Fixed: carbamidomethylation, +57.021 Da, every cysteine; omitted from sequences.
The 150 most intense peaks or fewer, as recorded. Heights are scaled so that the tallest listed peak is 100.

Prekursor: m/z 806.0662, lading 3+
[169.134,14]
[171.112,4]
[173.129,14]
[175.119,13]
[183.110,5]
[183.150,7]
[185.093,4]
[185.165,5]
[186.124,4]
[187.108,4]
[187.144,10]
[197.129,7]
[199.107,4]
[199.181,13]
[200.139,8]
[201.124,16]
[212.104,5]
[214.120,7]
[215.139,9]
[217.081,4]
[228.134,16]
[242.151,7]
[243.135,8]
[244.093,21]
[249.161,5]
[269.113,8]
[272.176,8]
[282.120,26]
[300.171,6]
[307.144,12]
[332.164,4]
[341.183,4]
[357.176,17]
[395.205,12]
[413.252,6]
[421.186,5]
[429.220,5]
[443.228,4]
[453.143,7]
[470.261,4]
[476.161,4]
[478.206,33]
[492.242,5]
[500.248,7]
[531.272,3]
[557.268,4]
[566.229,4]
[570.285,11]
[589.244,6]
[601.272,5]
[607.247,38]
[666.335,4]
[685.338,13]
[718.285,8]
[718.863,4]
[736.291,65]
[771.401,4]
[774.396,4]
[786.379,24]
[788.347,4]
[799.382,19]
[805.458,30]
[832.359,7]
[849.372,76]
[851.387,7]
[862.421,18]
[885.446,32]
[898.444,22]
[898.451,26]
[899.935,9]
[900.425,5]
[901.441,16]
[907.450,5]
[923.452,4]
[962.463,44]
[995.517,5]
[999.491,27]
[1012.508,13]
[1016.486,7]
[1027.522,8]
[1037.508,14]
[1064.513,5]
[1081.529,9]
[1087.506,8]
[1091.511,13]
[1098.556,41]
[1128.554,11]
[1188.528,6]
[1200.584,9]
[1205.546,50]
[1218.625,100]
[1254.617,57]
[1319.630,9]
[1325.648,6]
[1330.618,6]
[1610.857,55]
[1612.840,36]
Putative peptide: VTPVM[Oxidation]NQVNVLNELIEEGNCK, 99%
Modifications: oxidation on M5
Formula: C101H170N28O36S2
Precursor mass error: -0.3 ppm
Share of listed intensity explained: 39%
Backbone bonds with an ion: 14 of 20
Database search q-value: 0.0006
Neutral mass: 2415.177 Da
Labelled peaks: a_2 (173.129); b_2-H2O (183.110); b_2 (201.124); y_2 (307.144); internal LNE (357.176); y_3 (421.186); internal LNEL (470.261); y_4 (478.206); y_5-H2O (589.244); y_5 (607.247); y_6-H2O (718.285); y_6 (736.291); b_7 (786.379); y_7-NH3 (832.359); y_7 (849.372); b_8 (885.446); y_8 (962.463); b_9 (999.491); b_10-NH3 (1081.529); y_9 (1091.511); b_10 (1098.556); y_10-NH3 (1188.528); y_10 (1205.546)

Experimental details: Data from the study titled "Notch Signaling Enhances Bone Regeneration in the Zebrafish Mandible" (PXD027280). Sample source (organism): Danio rerio. Homogenized mandible tissue protein (200 µg) digested by FASP with LysC and trypsin, C18 desalted; nanoUPLC 180 min reversed-phase gradient on Q Exactive HF, positive ESI, Top15 data-dependent HCD. Digestion enzyme: trypsin. MS/MS acquired on Q Exactive HF. Fragment peaks have been charge-reduced to 1+ wherever their charge could be determined.